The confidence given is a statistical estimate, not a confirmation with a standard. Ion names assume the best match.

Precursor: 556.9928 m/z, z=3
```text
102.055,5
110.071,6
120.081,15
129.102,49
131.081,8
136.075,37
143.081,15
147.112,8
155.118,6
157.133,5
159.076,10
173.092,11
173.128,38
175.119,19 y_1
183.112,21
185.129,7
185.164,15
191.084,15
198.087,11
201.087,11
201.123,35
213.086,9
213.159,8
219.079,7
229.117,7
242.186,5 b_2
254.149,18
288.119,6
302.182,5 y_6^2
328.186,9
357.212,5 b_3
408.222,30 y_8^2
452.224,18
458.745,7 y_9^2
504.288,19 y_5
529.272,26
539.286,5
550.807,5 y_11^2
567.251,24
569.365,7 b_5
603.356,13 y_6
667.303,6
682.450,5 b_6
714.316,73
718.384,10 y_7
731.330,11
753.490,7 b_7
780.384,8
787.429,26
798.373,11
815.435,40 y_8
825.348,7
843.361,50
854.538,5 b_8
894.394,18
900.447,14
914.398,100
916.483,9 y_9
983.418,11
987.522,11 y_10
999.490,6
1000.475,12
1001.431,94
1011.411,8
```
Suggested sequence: LKDLVIATPDVGGSKR
Est. probability: 0.99
Chemical formula: C73H129N21O23 | Theoretical neutral mass: 1667.9570 Da | Mass error: -0.3 ppm | Intensity explained: 18% | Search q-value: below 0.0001 | Order not shown by the fragments: L1-K2, L4-V5, G12-K15
Probably mixed in: LSAEFDNYR (2+), giving b_2 = 201.123 | y_3 = 452.224 | y_4 = 567.251 | y_5 = 714.316 | y_6 = 843.361 | y_7 = 914.398 | y_8 = 1001.431

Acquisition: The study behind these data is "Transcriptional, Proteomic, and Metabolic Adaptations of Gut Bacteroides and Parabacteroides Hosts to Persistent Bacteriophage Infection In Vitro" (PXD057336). Proteins were subjected to digestion with trypsin. The fragmentation method was HCD, and the measurements were made on Orbitrap Exploris 480.